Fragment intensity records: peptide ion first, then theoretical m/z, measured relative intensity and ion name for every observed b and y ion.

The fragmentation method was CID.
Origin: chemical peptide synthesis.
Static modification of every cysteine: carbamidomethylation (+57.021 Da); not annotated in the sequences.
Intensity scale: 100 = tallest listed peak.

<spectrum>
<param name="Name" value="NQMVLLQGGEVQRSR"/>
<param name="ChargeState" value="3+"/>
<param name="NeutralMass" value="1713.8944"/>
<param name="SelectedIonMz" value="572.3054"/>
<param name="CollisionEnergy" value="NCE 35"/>
<mz_array>175.119 243.109 262.151 273.659 323.193 374.149 387.714 416.225 418.252 444.736 473.218 508.765 546.311 565.307 586.302 621.849 645.379 671.383 699.386 727.383 736.904 770.899 774.422 800.933 827.444 831.443 884.466 888.465 941.487 1016.523 1070.530</mz_array>
<intensity_array>1 11 1 1 1 7 1 1 1 7 5 8 1 10 1 20 1 23 1 1 100 1 1 1 1 1 1 1 1 1 1</intensity_array>
<label>"y(1)" "b(2)" "y(2)" "y(4)^2" "y(5)^2" "b(3)" "y(6)^2" "y(7)^2" "y(3)" "y(8)^2" "b(4)" "y(9)^2" "y(4)" "y(10)^2" "b(5)" "y(11)^2" "y(5)" "y(12)^2" "b(6)" "b(13)^2" "y(13)^2" "b(14)^2" "y(6)" "y(14)^2" "b(7)" "y(7)" "b(8)" "y(8)" "b(9)" "y(9)" "b(10)"</label>
</spectrum>

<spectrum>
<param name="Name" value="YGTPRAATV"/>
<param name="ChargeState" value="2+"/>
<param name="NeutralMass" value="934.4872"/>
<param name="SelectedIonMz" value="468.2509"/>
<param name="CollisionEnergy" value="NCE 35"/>
<mz_array>219.134 221.092 259.158 307.685 322.140 323.669 358.208 359.188 361.208 386.719 409.711 419.193 517.309 575.294 614.362 646.331 715.410 717.368 772.431 818.416</mz_array>
<intensity_array>20 22 1 4 49 1 16 1 1 5 23 2 3 3 100 3 20 25 9 25</intensity_array>
<label>"y(2)" "b(2)" "y(5)^2" "y(6)^2" "b(3)" "b(6)^2" "y(7)^2" "b(7)^2" "y(4)" "y(8)^2" "b(8)^2" "b(4)" "y(5)" "b(5)" "y(6)" "b(6)" "y(7)" "b(7)" "y(8)" "b(8)"</label>
</spectrum>

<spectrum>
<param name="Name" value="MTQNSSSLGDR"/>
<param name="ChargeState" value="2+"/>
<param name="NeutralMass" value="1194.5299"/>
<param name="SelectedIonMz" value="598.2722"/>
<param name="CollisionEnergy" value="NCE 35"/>
<mz_array>175.119 233.095 274.145 290.146 347.167 361.154 361.177 418.199 460.251 475.197 482.228 532.752 547.283 562.229 634.315 649.261 721.348 736.293 835.390 849.377 906.399 963.449 1021.425 1064.497</mz_array>
<intensity_array>6 13 1 12 73 8 8 1 28 25 90 55 49 31 80 6 61 5 100 12 3 49 10 13</intensity_array>
<label>"y(1)" "b(2)" "y(5)^2" "y(2)" "y(3)" "b(3)" "y(7)^2" "y(8)^2" "y(4)" "b(4)" "y(9)^2" "y(10)^2" "y(5)" "b(5)" "y(6)" "b(6)" "y(7)" "b(7)" "y(8)" "b(8)" "b(9)" "y(9)" "b(10)" "y(10)"</label>
</spectrum>

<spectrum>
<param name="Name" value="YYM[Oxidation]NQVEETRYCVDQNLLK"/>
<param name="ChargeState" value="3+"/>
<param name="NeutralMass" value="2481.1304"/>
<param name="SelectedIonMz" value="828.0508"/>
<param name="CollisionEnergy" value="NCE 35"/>
<mz_array>244.166 260.197 308.195 327.134 373.281 415.243 474.169 487.324 495.258 576.790 588.212 615.382 654.840 665.790 705.364 716.271 730.409 747.322 769.885 815.339 829.478 834.406 876.871 883.941 934.385 944.382 947.970 989.508 998.414 1055.436 1073.424 1078.509 1111.978 1152.572 1160.041 1168.520 1174.472 1308.673 1330.573 1409.721 1493.637 1538.763 1653.667 1667.806 1752.736</mz_array>
<intensity_array>1 1 1 5 2 1 8 1 1 1 4 12 7 2 33 9 7 3 15 5 1 18 2 73 6 2 18 6 2 3 2 100 4 10 9 3 1 1 1 1 1 1 1 1 1</intensity_array>
<label>"y(4)^2" "y(2)" "y(5)^2" "b(2)" "y(3)" "y(7)^2" "b(3)" "y(4)" "y(8)^2" "y(9)^2" "b(4)" "y(5)" "y(10)^2" "b(10)^2" "y(11)^2" "b(5)" "y(6)" "b(11)^2" "y(12)^2" "b(6)" "y(7)" "y(13)^2" "b(13)^2" "y(14)^2" "b(14)^2" "b(7)" "y(15)^2" "y(8)" "b(15)^2" "b(16)^2" "b(8)" "y(17)^2" "b(17)^2" "y(9)" "y(18)^2" "b(18)^2" "b(9)" "y(10)" "b(10)" "y(11)" "b(11)" "y(12)" "b(12)" "y(13)" "b(13)"</label>
</spectrum>